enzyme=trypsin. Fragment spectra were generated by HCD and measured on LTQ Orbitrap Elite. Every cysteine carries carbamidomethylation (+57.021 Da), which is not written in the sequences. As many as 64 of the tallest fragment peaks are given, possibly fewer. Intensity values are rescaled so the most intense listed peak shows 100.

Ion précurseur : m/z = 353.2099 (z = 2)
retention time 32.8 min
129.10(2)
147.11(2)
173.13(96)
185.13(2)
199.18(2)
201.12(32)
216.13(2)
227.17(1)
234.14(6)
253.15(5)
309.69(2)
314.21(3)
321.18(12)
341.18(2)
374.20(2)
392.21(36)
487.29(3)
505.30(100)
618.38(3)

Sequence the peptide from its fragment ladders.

Taking the precursor at m/z 353.2099 with its charge of 2+, we get a neutral mass of 704.405 Da.

y series from the C-terminal end, starting value H2O + H+ (19.018):
y1 147.11: +128.09 = K
y2 234.14: +87.03 = S
y3 321.18: +87.04 = S
y4 392.21: +71.03 = A
y5 505.30: +113.09 = L/I
y6 618.38: +113.08 = L/I
Mass difference, last y ion to MH+: 87.03 = S

The b-ion series, read from the N-terminus, with a start of 1.007 (one proton):
b2 201.12: +200.11 = a gap, perhaps L/I + S, or T + V
b3 314.21: +113.09 = L/I

The matching peptide is SLIASSK; 704.407 Da is its calculated mass. These steps cannot tell L from I.

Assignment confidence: very high
Ions assigned: [(129.10, "y_1-H2O+"), (147.11, "y_1+"), (173.13, "a_2+"), (185.13, "int. IA"), (199.18, "int. LI-CO"), (201.12, "b_2+"), (216.13, "y_2-H2O+"), (227.17, "int. LI"), (234.14, "y_2+"), (253.15, "y_5++"), (309.69, "y_6++"), (314.21, "b_3+"), (321.18, "y_3+"), (374.20, "y_4-H2O+"), (392.21, "y_4+"), (487.29, "y_5-H2O+"), (505.30, "y_5+"), (618.38, "y_6+")]